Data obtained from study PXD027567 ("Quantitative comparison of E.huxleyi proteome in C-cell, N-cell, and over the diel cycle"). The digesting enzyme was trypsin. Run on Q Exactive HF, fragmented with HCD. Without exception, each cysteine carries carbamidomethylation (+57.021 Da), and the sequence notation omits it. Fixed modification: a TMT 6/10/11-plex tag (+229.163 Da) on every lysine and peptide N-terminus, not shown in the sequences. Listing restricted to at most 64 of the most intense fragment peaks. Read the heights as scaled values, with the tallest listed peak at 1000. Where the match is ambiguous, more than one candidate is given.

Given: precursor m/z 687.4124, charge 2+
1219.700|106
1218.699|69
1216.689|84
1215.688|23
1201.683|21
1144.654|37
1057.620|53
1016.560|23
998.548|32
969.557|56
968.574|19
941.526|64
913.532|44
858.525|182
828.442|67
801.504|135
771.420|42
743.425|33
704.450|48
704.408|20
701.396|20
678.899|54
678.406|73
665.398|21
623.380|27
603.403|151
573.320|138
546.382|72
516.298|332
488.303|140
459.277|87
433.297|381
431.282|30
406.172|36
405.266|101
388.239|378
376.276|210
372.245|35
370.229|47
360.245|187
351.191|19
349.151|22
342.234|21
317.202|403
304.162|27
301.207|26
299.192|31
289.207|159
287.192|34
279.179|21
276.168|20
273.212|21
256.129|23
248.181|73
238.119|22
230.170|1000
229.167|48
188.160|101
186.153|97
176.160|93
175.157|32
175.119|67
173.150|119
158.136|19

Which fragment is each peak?
mz,ion
230.170,whole tag
238.119,internal GPT-H2O
256.129,internal GPT
289.207,a1
317.202,b1
360.245,a2
370.229,b2-H2O
376.276,y1
388.239,b2
433.297,y2
488.303,a3
516.298,b3
546.382,y3
573.320,b4
603.403,y4
678.406,p-H2O(2+)
678.899,p-NH3(2+)
704.450,y5
743.425,a6
771.420,b6
801.504,y6
828.442,b7
858.525,y7
913.532,a8
941.526,b8
968.574,y8-H2O
969.557,y8-NH3
998.548,b9
1057.620,y9

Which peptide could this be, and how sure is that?
SAQGPTGLGK (confidence 0.99)

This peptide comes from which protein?
Photosystem II CP43 reaction center protein (psbC, Q4G396), residues 328 to 337.

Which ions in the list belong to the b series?
b1, b2, b3, b4, b6, b7, b8 and b9.

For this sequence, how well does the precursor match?
The mass error is +1.6 ppm, as the calculated m/z is 687.4113.